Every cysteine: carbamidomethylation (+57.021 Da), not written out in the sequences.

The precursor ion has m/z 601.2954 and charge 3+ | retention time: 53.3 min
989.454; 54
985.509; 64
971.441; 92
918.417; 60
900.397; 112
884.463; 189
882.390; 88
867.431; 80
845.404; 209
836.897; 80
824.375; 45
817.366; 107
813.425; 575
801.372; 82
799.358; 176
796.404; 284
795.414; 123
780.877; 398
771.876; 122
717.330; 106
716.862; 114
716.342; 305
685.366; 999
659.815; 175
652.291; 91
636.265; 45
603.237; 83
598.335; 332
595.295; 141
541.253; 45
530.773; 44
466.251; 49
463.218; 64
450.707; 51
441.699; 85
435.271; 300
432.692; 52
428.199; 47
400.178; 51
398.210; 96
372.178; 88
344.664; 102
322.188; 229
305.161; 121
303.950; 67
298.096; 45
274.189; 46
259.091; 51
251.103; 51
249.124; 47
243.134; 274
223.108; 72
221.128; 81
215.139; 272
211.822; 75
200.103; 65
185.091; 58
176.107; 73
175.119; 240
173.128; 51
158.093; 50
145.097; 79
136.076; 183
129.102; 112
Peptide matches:
  FTCHGLTTAQSYIFR	confident, 99%
Elemental formula: C81H120N22O23S
Precursor mass error: +1.5 ppm
Source protein: Myomesin-1 (Myom1, Q62234)
Protein positions: 776-790
Precursor neutral mass: 1800.864 Da
Stretches of unproven order: F1-T2, C3-G5, L6-T7
What each peak is:
989.454; 54 = b9+
985.509; 64 = y8+
971.441; 92 = b9-H2O+
918.417; 60 = b8+
900.397; 112 = b8-H2O+
884.463; 189 = y7+
882.390; 88 = ?
867.431; 80 = y7-NH3+
845.404; 209 = ?
836.897; 80 = ?
824.375; 45 = ?
817.366; 107 = b7+
813.425; 575 = y6+
801.372; 82 = ?
799.358; 176 = b7-H2O+
796.404; 284 = y6-NH3+
795.414; 123 = y6-H2O+
780.877; 398 = ?
771.876; 122 = ?
717.330; 106 = ?
716.862; 114 = ?
716.342; 305 = ?
685.366; 999 = y5+
659.815; 175 = ?
652.291; 91 = ?
636.265; 45 = ?
603.237; 83 = b5+
598.335; 332 = y4+
595.295; 141 = prec-H2O+++
541.253; 45 = ?
530.773; 44 = ?
466.251; 49 = ?
463.218; 64 = ?
450.707; 51 = b8-H2O++
441.699; 85 = ?
435.271; 300 = y3+
432.692; 52 = ?
428.199; 47 = ?
400.178; 51 = b7-H2O++
398.210; 96 = y6-H2O++
372.178; 88 = ?
344.664; 102 = ?
322.188; 229 = y2+
305.161; 121 = y2-NH3+
303.950; 67 = ?
298.096; 45 = int(CH)
274.189; 46 = ?
259.091; 51 = ?
251.103; 51 = int(SY)
249.124; 47 = b2+
243.134; 274 = ?
223.108; 72 = int(SY-CO)
221.128; 81 = a2+
215.139; 272 = int(LT)
211.822; 75 = ?
200.103; 65 = int(AQ)
185.091; 58 = ?
176.107; 73 = ?
175.119; 240 = y1+
173.128; 51 = ?
158.093; 50 = y1-NH3+
145.097; 79 = ?
136.076; 183 = imm. Y
129.102; 112 = ?

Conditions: Sample species: Mus musculus. The proteins had been digested by trypsin. MS2 spectra: HCD, acquired on Q Exactive HF.